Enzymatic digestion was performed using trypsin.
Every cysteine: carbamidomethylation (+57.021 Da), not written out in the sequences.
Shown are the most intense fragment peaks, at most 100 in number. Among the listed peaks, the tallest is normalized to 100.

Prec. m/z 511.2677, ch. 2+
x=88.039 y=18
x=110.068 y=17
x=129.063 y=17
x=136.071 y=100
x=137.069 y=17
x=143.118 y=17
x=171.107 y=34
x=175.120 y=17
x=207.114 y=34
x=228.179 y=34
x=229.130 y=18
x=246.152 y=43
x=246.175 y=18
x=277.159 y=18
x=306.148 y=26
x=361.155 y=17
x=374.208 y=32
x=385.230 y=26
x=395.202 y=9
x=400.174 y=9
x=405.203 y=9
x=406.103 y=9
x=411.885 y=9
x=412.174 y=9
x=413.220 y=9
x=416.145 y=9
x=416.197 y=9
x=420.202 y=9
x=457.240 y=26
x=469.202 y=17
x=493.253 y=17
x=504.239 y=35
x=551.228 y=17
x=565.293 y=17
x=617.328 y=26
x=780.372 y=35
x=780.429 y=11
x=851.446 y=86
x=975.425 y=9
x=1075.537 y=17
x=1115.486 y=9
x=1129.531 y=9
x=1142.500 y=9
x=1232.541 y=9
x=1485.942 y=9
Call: VAAYLEEAR [almost certain, 99%]
PTMs: none; Monoisotopic mass: 1020.5240 Da; Explained intensity: 34%; Backbone bonds with an ion: 6 of 8; Measured neutral mass: 1020.521 Da; Order taken from the database: V1-A2
Identified fragments: y7 (851.446) | y2 (246.152) | y4 (504.239) | y6 (780.372) | b2 (171.107) | y5 (617.328) | y2-NH3 (229.130) | a2 (143.118) | y1 (175.120) | b4 (405.203)